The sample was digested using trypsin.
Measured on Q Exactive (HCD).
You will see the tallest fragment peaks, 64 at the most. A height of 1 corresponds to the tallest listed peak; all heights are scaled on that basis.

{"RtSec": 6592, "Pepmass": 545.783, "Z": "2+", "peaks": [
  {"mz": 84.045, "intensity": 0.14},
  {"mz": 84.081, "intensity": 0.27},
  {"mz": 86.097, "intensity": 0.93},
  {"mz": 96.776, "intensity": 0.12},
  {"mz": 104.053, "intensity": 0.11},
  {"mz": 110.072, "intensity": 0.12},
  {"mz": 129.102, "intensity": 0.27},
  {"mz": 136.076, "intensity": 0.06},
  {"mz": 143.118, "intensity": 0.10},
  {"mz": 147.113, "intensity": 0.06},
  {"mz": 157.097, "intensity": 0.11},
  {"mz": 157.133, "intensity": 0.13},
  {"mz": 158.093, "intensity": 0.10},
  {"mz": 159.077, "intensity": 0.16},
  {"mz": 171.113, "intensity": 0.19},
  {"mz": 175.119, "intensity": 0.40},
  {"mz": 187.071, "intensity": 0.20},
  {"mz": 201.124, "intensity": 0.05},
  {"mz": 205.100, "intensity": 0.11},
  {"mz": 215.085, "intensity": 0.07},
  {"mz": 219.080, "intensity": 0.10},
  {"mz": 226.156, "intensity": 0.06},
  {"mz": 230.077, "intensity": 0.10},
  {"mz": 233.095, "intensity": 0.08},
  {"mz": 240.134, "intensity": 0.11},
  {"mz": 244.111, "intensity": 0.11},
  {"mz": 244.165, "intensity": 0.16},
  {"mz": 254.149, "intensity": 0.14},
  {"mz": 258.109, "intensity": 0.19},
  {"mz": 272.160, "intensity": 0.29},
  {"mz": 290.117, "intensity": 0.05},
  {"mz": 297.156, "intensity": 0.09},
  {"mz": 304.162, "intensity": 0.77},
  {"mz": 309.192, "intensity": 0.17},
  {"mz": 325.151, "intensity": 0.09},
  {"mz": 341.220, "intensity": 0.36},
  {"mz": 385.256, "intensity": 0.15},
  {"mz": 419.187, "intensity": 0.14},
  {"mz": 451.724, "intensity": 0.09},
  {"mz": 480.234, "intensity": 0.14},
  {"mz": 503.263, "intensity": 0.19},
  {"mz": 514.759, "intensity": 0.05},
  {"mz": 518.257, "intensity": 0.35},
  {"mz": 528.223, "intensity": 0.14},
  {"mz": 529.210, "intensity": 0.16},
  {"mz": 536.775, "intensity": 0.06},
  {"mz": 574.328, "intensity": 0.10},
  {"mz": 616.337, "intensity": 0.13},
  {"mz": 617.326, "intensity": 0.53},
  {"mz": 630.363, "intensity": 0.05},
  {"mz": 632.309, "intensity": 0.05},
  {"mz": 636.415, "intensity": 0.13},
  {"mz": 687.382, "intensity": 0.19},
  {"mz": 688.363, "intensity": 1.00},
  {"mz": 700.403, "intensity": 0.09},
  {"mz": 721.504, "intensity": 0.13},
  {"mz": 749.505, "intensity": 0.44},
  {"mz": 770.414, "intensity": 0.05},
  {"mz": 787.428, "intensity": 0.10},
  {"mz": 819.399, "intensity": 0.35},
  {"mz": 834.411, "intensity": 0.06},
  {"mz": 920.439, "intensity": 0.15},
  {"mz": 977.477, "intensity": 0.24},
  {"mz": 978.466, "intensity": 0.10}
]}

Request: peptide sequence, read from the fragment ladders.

A neutral mass of 1089.551 Da follows from the precursor at m/z 545.783 with charge 2+.

y ions: C-terminus first, starting mass water plus a proton (19.018):
y1 175.119: +156.101 = R
y2 304.162: +129.043 = E
y3 419.187: +115.025 = D
y4 518.257: +99.070 = V
y5 617.326: +99.069 = V
y6 688.363: +71.037 = A
y7 819.399: +131.036 = M
y9 977.477: +158.078 = a gap (could be A + S, or G + T, in either order)
From the final y ion to the full peptide (MH+): 113.08 = L/I

The b series is read from the N-terminus and starts from a proton (1.007):
b2 171.113: +170.106 = a gap (could be A + V, or G + L/I, in either order)
b3 272.160: +101.047 = T

Across the two ladders, b 171.113 to the complement of y 977.477: 57.02 = G

The peptide matched here is LGTMAVVDER; its mass is calculated as 1089.549 Da. The masses do not tell L from I, so that choice is not read from the ladders.

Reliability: 99%
Interpreted peaks: 688.363 (y6); 86.097 (imm(L/I)); 304.162 (y2); 617.326 (y5); 175.119 (y1); 518.257 (y4); 819.399 (y7); 272.160 (b3); 977.477 (y9); 171.113 (b2); 159.077 (internal GT); 244.165 (a3); 84.045 (imm(E-18)); 419.187 (y3); 480.234 (y9-18^2); 254.149 (b3-18); 104.053 (imm(M)); 205.100 (internal TM-28); 158.093 (y1-17); 143.118 (a2); 451.724 (y8-18^2); 233.095 (internal TM); 215.085 (internal TM-18); 536.775 (prec-18^2); 290.117 (internal GTM)